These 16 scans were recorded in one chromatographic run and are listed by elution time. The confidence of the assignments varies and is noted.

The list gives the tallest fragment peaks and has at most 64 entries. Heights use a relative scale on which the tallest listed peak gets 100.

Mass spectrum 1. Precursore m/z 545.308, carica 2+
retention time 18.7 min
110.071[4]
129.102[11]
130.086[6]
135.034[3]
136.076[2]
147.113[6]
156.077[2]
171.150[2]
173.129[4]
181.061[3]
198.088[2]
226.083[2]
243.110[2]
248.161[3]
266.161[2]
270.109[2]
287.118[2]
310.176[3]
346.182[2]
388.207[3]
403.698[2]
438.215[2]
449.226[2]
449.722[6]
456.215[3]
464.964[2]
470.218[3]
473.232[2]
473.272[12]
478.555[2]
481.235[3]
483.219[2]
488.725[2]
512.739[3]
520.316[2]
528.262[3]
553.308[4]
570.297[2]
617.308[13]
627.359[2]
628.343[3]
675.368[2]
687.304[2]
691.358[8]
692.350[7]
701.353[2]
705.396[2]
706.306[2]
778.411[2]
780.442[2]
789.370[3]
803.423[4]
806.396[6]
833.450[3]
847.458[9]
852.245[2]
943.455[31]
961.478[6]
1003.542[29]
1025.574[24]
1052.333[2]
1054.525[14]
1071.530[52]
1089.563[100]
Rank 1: KQQGQPLYK (90%)
Modifications: none | Share of listed intensity explained: 9% | Order not shown by the fragments: K1-Q2, G4-Q5, P6-L7
Fragment annotation: 129.102 (y_1-H2O), 130.086 (y_1-NH3), 136.076 (immonium Y), 147.113 (y_1), 310.176 (y_2), 520.316 (y_4), 570.297 (b_5), 705.396 (y_6), 780.442 (b_7), 833.450 (y_7)

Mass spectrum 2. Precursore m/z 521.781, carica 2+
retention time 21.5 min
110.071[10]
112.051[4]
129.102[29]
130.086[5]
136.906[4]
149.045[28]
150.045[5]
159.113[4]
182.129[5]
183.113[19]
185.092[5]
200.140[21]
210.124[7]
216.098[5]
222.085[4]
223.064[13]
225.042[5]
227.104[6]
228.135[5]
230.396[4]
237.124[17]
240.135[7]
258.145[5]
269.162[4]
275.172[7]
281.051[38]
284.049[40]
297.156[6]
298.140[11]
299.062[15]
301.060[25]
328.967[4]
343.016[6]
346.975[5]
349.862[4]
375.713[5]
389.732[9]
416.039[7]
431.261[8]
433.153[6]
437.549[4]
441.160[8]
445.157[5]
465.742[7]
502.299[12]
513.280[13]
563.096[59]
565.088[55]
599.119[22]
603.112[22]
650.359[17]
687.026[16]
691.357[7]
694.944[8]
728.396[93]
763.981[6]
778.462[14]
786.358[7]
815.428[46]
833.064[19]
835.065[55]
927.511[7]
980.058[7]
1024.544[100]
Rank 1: QVSPEAGVQK (99%)
Modifications: none | Share of listed intensity explained: 25% | Order not shown by the fragments: Q1-V2, P4-E5, G7-V8, Q9-K10
Fragment annotation: 129.102 (y_1-H2O), 130.086 (y_1-NH3), 200.140 (a_2), 210.124 (b_2-H2O), 228.135 (b_2), 258.145 (y_2-NH3), 275.172 (y_2), 297.156 (b_3-H2O), 298.140 (b_3-NH3), 431.261 (y_4), 502.299 (y_5), 728.396 (y_7), 815.428 (y_8)

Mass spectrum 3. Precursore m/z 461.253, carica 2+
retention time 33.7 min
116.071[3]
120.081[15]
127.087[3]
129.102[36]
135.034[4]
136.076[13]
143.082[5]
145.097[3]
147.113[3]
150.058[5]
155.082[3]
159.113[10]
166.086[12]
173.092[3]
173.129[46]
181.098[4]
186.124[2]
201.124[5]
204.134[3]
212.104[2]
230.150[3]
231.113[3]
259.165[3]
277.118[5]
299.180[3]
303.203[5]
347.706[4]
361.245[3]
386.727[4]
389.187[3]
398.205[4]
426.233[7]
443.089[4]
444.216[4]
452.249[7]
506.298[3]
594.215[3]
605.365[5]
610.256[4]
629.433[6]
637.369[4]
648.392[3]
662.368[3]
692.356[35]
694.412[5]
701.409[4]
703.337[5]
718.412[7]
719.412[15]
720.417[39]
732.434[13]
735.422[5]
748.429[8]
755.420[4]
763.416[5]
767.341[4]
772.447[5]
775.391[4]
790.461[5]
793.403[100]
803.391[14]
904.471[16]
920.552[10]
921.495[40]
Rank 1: KTFRPAAM (99%)
Modifications: none | Share of listed intensity explained: 37% | Order not shown by the fragments: F3-R4, P5-A6
Fragment annotation: 120.081 (immonium F), 150.058 (y_1), 230.150 (b_2), 386.727 (b_7++), 389.187 (y_4), 452.249 (parent-H2O++), 692.356 (y_6), 701.409 (b_6), 755.420 (b_7-NH3), 772.447 (b_7), 775.391 (y_7-H2O), 793.403 (y_7), 921.495 (parent)

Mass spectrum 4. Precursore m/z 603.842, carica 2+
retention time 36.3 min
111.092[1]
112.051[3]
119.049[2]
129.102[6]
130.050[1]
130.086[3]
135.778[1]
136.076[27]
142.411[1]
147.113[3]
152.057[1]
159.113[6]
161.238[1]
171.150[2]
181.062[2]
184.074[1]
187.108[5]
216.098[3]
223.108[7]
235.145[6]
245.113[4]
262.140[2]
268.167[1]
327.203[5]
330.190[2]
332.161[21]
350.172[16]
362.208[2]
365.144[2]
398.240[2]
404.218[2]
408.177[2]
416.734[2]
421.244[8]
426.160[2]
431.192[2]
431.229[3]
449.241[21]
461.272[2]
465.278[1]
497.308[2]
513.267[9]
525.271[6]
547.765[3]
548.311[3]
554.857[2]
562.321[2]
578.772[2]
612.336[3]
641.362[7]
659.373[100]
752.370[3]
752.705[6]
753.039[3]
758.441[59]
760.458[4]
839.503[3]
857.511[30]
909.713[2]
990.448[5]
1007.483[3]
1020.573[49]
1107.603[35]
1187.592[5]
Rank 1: VSYVVPTKADK (99%)
Modifications: none | Share of listed intensity explained: 82% | Order not shown by the fragments: K8-A9
Fragment annotation: 129.102 (y_1-H2O), 130.086 (y_1-NH3), 136.076 (immonium Y), 147.113 (y_1), 159.113 (a_2), 187.108 (b_2), 245.113 (y_2-NH3), 262.140 (y_2), 327.203 (int(PTK)), 330.190 (y_6++), 332.161 (b_3-H2O), 350.172 (b_3), 362.208 (int(YVV)), 398.240 (int(PTKA)), 421.244 (a_4), 431.229 (b_4-H2O), 449.241 (b_4), 461.272 (y_4), 513.267 (int(PTKAD)), 548.311 (b_5), 562.321 (y_5), 641.362 (y_6-H2O), 659.373 (y_6), 758.441 (y_7), 839.503 (y_8-H2O), 857.511 (y_8), 1020.573 (y_9), 1107.603 (y_10)

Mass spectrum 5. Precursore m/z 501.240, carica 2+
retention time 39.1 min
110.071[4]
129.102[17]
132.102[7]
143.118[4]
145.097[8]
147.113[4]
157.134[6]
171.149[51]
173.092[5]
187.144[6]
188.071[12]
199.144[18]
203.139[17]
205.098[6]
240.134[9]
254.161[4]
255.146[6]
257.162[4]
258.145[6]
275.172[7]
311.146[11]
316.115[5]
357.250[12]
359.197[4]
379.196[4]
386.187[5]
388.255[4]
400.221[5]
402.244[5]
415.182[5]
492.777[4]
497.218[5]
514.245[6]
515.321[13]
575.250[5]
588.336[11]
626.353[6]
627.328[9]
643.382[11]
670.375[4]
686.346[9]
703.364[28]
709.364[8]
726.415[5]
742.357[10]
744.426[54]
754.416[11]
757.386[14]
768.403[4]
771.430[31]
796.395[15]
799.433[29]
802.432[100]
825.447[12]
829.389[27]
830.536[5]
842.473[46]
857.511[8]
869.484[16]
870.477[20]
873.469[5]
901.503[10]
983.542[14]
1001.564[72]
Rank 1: ATSDIQMVH (90%)
Modifications: none | Share of listed intensity explained: 10% | Order not shown by the fragments: A1-T2, V8-H9
Fragment annotation: 110.071 (immonium H), 145.097 (a_2), 173.092 (b_2), 255.146 (y_2), 386.187 (y_3), 497.218 (y_4-NH3), 514.245 (y_4), 627.328 (y_5), 742.357 (y_6), 829.389 (y_7)
Probable co-eluting peptide: VVVDEAIQK/2 at m/z 500.79, with 147.113 (y_1), 199.144 (b_2), 275.172 (y_2), 388.255 (y_3), 588.336 (y_5), 703.364 (y_6), 802.432 (y_7), 901.503 (y_8)

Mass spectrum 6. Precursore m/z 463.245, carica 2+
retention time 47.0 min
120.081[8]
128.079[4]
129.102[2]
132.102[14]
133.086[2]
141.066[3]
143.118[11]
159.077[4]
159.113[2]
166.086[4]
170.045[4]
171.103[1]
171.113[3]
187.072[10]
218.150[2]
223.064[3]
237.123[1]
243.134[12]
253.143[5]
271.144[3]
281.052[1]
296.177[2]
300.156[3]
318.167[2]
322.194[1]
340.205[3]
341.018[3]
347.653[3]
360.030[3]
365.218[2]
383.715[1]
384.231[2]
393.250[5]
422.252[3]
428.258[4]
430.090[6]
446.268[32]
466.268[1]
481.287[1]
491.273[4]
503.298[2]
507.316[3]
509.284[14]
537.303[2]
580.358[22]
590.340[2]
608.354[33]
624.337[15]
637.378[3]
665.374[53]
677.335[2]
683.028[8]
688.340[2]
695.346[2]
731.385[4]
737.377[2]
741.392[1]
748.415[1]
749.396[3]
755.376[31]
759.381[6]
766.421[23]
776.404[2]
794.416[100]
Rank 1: AVMSATFAK (90%)
Modifications: none | Share of listed intensity explained: 15% | Order not shown by the fragments: A1-V2, A8-K9
Fragment annotation: 120.081 (immonium F), 129.102 (y_1-H2O), 143.118 (a_2), 171.113 (b_2), 218.150 (y_2), 365.218 (y_3), 466.268 (y_4), 537.303 (y_5), 624.337 (y_6), 755.376 (y_7)

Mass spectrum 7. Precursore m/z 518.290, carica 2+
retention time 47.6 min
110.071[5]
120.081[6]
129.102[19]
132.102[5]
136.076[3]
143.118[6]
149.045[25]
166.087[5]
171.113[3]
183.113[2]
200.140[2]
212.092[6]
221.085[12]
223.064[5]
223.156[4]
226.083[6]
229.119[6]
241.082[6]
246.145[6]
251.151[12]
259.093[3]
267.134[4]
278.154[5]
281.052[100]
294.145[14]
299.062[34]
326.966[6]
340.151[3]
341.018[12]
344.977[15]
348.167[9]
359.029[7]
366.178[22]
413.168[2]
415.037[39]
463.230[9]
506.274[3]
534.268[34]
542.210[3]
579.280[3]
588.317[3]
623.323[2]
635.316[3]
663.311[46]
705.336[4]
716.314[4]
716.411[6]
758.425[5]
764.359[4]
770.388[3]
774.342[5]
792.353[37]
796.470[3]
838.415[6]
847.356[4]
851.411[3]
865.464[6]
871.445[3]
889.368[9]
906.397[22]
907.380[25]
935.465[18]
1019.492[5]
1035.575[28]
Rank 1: AVNKMTIKM (85%); something unlisted (15%)
Modifications: none | Share of listed intensity explained: 8% | Order not shown by the fragments: A1-V2, N3-K4, M5-I7, K8-M9
Fragment annotation: 143.118 (a_2), 171.113 (b_2), 278.154 (y_2), 623.323 (y_5), 758.425 (b_7), 865.464 (y_7), 1035.575 (parent)
Probable co-eluting peptide: HLDPAEENL/2 at m/z 519.25, with 132.102 (y_1), 246.145 (y_2), 251.151 (b_2), 366.178 (b_3), 463.230 (b_4), 534.268 (b_5), 663.311 (b_6), 792.353 (b_7), 906.397 (b_8)

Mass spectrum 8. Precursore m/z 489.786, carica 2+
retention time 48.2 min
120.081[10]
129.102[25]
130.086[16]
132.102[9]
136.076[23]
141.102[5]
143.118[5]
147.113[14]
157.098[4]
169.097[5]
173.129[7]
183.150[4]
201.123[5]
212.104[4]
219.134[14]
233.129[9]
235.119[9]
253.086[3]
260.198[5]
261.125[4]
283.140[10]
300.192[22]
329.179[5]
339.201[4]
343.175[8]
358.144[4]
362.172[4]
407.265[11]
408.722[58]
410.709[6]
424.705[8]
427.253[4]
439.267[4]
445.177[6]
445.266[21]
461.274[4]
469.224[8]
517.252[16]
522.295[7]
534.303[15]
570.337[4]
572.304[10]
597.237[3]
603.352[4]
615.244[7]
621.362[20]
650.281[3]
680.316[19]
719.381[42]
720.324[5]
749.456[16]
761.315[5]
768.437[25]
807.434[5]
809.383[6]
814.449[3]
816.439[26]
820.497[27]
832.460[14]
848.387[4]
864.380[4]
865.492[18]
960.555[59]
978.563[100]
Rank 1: GTAKVDFLK (99%)
Modifications: none | Share of listed intensity explained: 41% | Order not shown by the fragments: none
Fragment annotation: 120.081 (immonium F), 129.102 (y_1-H2O), 130.086 (y_1-NH3), 147.113 (y_1), 212.104 (b_3-H2O), 260.198 (y_2), 362.172 (int(VDF)), 407.265 (y_3), 439.267 (b_5-H2O), 461.274 (y_8++), 522.295 (y_4), 572.304 (b_6), 603.352 (y_5-H2O), 621.362 (y_5), 719.381 (b_7), 749.456 (y_6), 814.449 (b_8-H2O), 820.497 (y_7), 832.460 (b_8), 978.563 (parent)
Probable co-eluting peptide: YPGQPHPAL/2 at m/z 490.25, with 132.102 (y_1), 261.125 (b_2), 300.192 (y_3), 534.303 (y_5), 680.316 (b_6), 816.439 (y_8)

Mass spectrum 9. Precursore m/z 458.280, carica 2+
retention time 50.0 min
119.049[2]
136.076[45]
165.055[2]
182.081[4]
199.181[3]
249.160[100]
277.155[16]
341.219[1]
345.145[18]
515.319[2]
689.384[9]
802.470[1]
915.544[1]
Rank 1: IISSPLTGK (90%)
Modifications: none | Share of listed intensity explained: 56% | Order not shown by the fragments: P5-K9
Fragment annotation: 199.181 (a_2), 249.160 (y_5-H2O++), 515.319 (y_5), 689.384 (y_7), 802.470 (y_8)

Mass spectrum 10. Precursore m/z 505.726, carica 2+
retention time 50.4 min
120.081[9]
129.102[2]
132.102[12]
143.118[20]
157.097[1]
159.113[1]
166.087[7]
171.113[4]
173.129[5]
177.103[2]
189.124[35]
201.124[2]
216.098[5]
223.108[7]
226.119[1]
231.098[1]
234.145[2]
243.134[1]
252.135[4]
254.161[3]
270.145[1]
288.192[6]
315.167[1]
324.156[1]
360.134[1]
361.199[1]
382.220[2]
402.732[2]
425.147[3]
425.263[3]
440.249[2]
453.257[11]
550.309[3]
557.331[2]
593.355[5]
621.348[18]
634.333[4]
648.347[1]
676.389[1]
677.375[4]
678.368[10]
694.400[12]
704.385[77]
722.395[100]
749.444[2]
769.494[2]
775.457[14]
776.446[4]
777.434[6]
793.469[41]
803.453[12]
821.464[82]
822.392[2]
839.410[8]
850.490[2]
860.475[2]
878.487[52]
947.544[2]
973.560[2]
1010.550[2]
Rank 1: SQVDQETGF (90%)
Modifications: none | Share of listed intensity explained: 5% | Order not shown by the fragments: S1-Q2, D4-E6
Fragment annotation: 120.081 (immonium F), 166.087 (y_1), 216.098 (b_2), 223.108 (y_2), 315.167 (b_3), 324.156 (y_3)
Probable co-eluting peptide: RPQAPATVGL/2 at m/z 505.29, with 132.102 (y_1), 189.124 (y_2), 254.161 (b_2), 288.192 (y_3), 382.220 (b_3), 453.257 (b_4), 550.309 (b_5), 557.331 (y_6), 621.348 (b_6), 722.395 (b_7), 821.464 (b_8), 878.487 (b_9)

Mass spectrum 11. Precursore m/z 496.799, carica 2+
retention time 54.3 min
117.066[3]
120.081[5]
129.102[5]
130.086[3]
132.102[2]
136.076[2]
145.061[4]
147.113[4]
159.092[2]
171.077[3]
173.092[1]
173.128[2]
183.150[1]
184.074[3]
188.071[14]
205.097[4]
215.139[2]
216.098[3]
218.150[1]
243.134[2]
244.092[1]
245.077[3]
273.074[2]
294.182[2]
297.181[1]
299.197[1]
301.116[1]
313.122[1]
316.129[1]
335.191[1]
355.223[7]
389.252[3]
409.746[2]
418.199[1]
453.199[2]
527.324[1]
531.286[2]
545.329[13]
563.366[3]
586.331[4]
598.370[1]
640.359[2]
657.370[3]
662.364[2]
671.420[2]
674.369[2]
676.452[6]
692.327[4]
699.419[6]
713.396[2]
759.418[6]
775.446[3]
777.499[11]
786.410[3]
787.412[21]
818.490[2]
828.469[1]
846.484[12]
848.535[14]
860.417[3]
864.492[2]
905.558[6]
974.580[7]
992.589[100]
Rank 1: SGATIRIFK (99%)
Modifications: none | Share of listed intensity explained: 59% | Order not shown by the fragments: none
Fragment annotation: 117.066 (a_2), 120.081 (immonium F), 129.102 (y_1-H2O), 130.086 (y_1-NH3), 145.061 (b_2), 147.113 (y_1), 216.098 (b_3), 294.182 (y_2), 389.252 (y_6++), 563.366 (y_4), 586.331 (b_6), 671.420 (a_7), 676.452 (y_5), 699.419 (b_7), 777.499 (y_6), 818.490 (a_8), 828.469 (b_8-H2O), 846.484 (b_8), 848.535 (y_7), 905.558 (y_8), 992.589 (parent)

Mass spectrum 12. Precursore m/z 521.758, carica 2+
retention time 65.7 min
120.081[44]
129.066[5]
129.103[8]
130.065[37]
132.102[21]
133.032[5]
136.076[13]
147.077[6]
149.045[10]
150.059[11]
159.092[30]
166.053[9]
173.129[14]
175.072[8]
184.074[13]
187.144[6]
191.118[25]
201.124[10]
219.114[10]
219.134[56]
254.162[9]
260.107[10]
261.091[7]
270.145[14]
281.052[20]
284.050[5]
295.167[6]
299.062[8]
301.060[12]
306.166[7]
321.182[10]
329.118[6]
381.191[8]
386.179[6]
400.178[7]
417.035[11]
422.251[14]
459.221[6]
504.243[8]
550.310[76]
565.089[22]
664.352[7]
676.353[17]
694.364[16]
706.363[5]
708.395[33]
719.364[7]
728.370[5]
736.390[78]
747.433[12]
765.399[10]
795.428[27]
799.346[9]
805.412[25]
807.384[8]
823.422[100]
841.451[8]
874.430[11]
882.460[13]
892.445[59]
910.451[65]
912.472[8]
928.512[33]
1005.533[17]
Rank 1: FAMKSVTQM (90%)
Modifications: none | Share of listed intensity explained: 11% | Order not shown by the fragments: F1-A2, M3-V6
Fragment annotation: 120.081 (immonium F), 150.059 (y_1), 191.118 (a_2), 219.114 (b_2), 260.107 (y_2-H2O), 261.091 (y_2-NH3), 664.352 (b_6), 765.399 (b_7), 807.384 (y_7-NH3)
Probable co-eluting peptide: RPPAQWSSL/2 at m/z 521.28, with 132.102 (y_1), 219.134 (y_2), 254.162 (b_2), 306.166 (y_3), 422.251 (b_4), 550.310 (b_5), 736.390 (b_6), 823.422 (b_7), 910.451 (b_8)

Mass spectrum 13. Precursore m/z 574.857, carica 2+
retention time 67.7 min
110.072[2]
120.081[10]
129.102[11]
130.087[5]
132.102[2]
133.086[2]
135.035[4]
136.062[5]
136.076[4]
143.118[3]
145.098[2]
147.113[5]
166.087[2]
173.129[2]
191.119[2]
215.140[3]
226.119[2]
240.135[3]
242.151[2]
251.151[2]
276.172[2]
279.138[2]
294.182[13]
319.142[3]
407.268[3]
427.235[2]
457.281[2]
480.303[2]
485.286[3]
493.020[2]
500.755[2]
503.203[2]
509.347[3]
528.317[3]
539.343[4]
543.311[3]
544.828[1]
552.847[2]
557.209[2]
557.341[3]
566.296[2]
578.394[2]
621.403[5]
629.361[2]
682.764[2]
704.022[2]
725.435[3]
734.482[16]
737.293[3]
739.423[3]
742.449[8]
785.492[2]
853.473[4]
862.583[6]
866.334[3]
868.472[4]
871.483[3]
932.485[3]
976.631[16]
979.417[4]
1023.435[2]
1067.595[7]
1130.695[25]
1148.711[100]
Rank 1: ATNKITIIFK (99%)
Modifications: none | Share of listed intensity explained: 61% | Order not shown by the fragments: none
Fragment annotation: 120.081 (immonium F), 129.102 (y_1-H2O), 130.087 (y_1-NH3), 145.098 (a_2), 147.113 (y_1), 276.172 (y_2-H2O), 294.182 (y_2), 407.268 (y_3), 457.281 (int(TNKI)), 480.303 (y_8-NH3++), 528.317 (b_5), 539.343 (y_9++), 621.403 (y_5), 629.361 (b_6), 734.482 (y_6), 742.449 (b_7), 862.583 (y_7), 976.631 (y_8), 1148.711 (parent)

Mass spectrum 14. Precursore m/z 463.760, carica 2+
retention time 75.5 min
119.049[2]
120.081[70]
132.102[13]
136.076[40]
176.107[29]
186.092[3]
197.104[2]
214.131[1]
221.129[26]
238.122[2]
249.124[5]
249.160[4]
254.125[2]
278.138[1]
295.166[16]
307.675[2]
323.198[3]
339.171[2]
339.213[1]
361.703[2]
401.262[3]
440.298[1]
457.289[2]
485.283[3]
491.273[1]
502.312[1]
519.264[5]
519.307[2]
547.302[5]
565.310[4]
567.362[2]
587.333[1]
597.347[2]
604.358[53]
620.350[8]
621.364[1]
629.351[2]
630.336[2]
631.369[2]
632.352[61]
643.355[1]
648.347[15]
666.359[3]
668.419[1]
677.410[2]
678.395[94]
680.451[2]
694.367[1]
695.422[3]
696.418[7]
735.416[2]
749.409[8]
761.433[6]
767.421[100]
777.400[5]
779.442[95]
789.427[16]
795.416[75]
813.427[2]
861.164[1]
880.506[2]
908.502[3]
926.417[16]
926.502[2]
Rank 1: FTGRGLYL (99%)
Modifications: none | Share of listed intensity explained: 79% | Order not shown by the fragments: G3-G5
Fragment annotation: 120.081 (immonium F), 132.102 (y_1), 136.076 (immonium Y), 214.131 (int(GR)), 221.129 (a_2), 249.124 (b_2), 295.166 (y_2), 307.675 (b_6-H2O++), 491.273 (a_5), 519.264 (b_5), 604.358 (a_6), 632.352 (b_6), 678.395 (y_6), 761.433 (y_7-H2O), 767.421 (a_7), 777.400 (b_7-H2O), 779.442 (y_7), 795.416 (b_7)

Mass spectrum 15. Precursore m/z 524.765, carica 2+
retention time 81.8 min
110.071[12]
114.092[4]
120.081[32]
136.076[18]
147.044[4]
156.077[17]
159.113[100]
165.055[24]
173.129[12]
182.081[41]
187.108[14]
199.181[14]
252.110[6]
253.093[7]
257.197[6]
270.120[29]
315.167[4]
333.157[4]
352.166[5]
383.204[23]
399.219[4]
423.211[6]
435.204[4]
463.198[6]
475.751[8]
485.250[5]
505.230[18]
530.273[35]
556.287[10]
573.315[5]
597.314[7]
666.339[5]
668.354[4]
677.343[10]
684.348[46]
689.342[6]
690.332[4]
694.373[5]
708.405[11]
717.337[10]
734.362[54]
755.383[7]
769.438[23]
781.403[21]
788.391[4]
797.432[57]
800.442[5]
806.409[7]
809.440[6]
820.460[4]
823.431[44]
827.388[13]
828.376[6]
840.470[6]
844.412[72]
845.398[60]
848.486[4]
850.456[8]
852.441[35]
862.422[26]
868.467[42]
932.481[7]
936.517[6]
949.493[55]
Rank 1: SVQGFFLNH (99%)
Modifications: none | Share of listed intensity explained: 39% | Order not shown by the fragments: S1-V2
Fragment annotation: 110.071 (immonium H), 120.081 (immonium F), 156.077 (y_1), 159.113 (a_2), 187.108 (b_2), 252.110 (y_2-H2O), 253.093 (y_2-NH3), 270.120 (y_2), 315.167 (b_3), 333.157 (int(QGF)), 352.166 (int(GFF)), 383.204 (y_3), 530.273 (y_4), 677.343 (y_5), 717.337 (y_6-NH3), 734.362 (y_6), 845.398 (y_7-NH3), 862.422 (y_7)

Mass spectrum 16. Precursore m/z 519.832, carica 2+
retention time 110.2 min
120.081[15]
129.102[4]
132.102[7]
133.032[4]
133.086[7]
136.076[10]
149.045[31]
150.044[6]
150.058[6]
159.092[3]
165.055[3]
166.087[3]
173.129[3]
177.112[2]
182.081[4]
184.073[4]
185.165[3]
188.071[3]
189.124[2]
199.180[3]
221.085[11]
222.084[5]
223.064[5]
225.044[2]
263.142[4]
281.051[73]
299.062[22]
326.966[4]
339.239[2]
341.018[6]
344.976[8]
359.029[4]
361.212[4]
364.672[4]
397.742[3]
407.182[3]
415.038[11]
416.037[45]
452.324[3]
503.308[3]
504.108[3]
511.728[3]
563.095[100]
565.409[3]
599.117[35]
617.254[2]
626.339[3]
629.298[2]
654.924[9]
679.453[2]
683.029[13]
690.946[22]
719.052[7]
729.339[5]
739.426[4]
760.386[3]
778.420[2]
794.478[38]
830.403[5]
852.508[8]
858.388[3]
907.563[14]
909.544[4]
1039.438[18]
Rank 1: KPLLINDLL (45%); KPLLLNDLL (45%)
Fragment annotation, taking the likeliest candidate: 132.102 (y_1), 339.239 (b_3), 397.742 (b_7++), 452.324 (b_4), 565.409 (b_5), 679.453 (b_6), 794.478 (b_7), 907.563 (b_8)

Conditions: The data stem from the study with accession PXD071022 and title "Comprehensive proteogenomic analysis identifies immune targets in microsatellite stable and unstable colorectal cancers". The sample was obtained from Homo sapiens. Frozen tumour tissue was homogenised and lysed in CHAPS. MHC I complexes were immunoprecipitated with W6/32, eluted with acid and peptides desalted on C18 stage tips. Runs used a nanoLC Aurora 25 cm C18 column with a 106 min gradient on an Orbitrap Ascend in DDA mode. Sample conditions: material: primary tumor tissue (colon); clinical group: gastrointestinal stromal tumor; extract: HLA class I peptides (W6/32 immunoprecipitation). Data were acquired on peptides that had not been treated with a protease. The instrument used was Orbitrap Ascend.